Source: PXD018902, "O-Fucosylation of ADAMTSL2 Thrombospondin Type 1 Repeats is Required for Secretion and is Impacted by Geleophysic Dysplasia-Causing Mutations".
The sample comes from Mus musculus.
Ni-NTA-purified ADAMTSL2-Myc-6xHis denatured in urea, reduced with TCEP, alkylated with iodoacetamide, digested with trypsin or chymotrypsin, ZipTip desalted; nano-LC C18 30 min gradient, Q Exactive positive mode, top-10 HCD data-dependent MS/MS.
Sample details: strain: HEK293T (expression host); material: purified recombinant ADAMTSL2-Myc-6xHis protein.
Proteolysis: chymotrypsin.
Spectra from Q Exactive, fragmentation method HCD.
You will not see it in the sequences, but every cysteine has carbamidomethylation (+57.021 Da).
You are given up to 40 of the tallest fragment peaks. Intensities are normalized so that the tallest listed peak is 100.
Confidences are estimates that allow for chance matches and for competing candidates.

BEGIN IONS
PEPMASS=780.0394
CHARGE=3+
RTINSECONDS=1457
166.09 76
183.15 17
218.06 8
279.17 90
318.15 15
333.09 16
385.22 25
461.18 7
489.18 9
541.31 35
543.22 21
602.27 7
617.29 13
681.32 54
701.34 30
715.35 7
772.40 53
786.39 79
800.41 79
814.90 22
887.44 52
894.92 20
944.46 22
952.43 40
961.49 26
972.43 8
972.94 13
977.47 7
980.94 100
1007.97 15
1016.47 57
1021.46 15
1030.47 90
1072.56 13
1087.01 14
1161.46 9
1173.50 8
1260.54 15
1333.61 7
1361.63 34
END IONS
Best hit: DLRGVCVSGKCEPIGCDGVLF
Assignment confidence: high, 99%
PTMs: only the fixed ones | Formula: C98H160N28O32S3 | Error: +2.1 ppm | Matched intensity: 78% | Cleavages seen: 15 of 20 | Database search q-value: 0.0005 | From protein: ADAMTS-like protein 2 (Adamtsl2, Q7TSK7) | Protein's organism: Mus musculus | Precursor neutral mass: 2337.096 Da
Labelled peaks:
- y1, 166.09
- y2, 279.17
- y9, 977.47
- b3, 385.22
- b5, 541.31
- b6, 701.34
- b7, 800.41
- b8, 887.44
- b9, 944.46
- b10, 1072.56
- b12, 1361.63
- b12++, 681.32
- b14++, 786.39
- b15++, 814.90
- b16++, 894.92
- b17++, 952.43
- b18++, 980.94
- b19++, 1030.47
- b20++, 1087.01
- b18-NH3++, 972.43
- b19-H2O++, 1021.46
- internal GC, 218.06
- internal GCD, 333.09
- internal PIGCD, 543.22
- b18-NH3++ M+1, 972.94